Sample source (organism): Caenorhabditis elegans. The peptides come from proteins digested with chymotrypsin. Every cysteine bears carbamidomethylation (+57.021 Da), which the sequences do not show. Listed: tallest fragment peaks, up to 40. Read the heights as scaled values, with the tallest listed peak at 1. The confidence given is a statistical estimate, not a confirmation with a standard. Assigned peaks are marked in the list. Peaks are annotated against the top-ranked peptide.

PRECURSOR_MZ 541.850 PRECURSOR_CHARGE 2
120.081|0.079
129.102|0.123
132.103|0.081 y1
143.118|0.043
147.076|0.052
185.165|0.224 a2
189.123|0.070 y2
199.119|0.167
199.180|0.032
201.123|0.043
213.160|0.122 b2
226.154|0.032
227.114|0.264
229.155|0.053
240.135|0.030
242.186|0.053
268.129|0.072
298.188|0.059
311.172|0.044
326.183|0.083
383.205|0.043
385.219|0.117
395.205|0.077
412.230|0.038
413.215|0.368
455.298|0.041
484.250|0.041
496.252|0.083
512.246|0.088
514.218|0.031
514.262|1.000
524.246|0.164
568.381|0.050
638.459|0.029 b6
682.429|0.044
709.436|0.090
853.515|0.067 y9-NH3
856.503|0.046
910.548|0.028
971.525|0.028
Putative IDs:
1. VIIKIAAANGL	75%
Measured neutral mass: 1081.685 Da